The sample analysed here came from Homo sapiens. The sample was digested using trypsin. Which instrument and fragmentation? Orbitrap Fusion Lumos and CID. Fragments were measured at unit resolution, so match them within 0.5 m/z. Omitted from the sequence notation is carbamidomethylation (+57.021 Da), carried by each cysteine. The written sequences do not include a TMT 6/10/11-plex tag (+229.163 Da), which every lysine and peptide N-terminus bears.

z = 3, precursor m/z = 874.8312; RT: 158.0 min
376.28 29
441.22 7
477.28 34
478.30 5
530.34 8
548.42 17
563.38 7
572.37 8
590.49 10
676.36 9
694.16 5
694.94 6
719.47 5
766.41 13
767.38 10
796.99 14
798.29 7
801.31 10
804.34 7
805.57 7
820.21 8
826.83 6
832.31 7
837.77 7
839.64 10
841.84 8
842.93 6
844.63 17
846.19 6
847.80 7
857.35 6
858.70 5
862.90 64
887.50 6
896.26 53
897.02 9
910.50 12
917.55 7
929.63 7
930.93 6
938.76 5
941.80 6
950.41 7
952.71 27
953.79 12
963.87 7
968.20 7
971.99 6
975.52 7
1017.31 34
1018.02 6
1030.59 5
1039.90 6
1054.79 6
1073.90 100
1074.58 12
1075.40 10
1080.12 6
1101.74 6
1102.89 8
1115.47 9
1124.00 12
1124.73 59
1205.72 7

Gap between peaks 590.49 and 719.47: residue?
A difference of 128.98 is observed; it matches glutamate (E), residue mass 129.04.

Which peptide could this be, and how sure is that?
YGIPQGEALDIYQIIELTK
Est. probability: 99%

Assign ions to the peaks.
376.28 [y1], 477.28 [y2], 478.30 [y2 iso1], 563.38 [b3], 572.37 [y3-H2O], 590.49 [y3], 719.47 [y4], 766.41 [b12-H2O^2], 839.64 [b13^2], 896.26 [b14^2], 952.71 [b15^2], 1017.31 [b16^2], 1030.59 [y16^2], 1073.90 [b17^2 or y7], 1115.47 [y18^2 or b18-H2O^2], 1124.00 [b18^2]

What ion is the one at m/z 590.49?
mz=590.49; ion=y3; description=the last 3 residues (LTK), charge 1+

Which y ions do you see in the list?
y1, y2, y3, y4 and y16.

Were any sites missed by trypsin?
No, none.

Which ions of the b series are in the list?
b3, b13, b14, b15, b16 and b18.